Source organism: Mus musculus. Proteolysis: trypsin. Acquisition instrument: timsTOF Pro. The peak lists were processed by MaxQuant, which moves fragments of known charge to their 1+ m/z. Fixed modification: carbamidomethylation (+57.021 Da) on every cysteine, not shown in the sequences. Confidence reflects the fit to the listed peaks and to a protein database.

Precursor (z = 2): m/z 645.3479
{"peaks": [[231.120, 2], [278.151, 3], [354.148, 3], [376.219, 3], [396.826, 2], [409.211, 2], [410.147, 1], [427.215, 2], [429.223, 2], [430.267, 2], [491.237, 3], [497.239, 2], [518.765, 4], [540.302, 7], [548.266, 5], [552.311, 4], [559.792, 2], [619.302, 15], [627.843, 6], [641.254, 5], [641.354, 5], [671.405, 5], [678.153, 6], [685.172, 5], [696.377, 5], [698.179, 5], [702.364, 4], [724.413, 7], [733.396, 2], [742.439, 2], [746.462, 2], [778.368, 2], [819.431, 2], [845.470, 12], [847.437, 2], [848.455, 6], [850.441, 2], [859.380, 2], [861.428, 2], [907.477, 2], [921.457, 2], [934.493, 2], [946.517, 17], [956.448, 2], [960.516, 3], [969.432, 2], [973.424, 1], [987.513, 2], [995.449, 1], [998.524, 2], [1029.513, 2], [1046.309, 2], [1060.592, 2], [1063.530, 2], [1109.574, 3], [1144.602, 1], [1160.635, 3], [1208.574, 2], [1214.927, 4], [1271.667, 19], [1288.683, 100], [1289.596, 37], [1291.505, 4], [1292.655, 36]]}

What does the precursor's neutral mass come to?
It is 1288.681 Da, since (m/z − 1.00728) × 2 gives that value.

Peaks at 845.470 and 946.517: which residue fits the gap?
The separation is 101.047, consistent with threonine (T) at residue mass 101.048.

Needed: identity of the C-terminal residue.
Lysine, written K.

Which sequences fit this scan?
EK[+86.0368]TLLAGDTQK
Probability: 85%
Other candidates: n/a

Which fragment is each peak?
m/z 376.22: y3+
m/z 427.22: b3-H2O+
m/z 491.24: y4+
m/z 540.30: b4-H2O+
m/z 548.27: y5+
m/z 619.30: y6+
m/z 671.41: b5+
m/z 724.41: b6-H2O+
m/z 742.44: b6+
m/z 845.47: y8+
m/z 946.52: y9+
m/z 1160.64: y10+

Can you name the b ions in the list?
b5 and b6.

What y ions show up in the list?
y3, y4, y5, y6, y8, y9 and y10.

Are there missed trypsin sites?
Count: 0.

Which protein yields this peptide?
Microtubule-actin cross-linking factor 1, isoforms 6/7 (Macf1, Q69ZZ9), residues 2537 to 2547.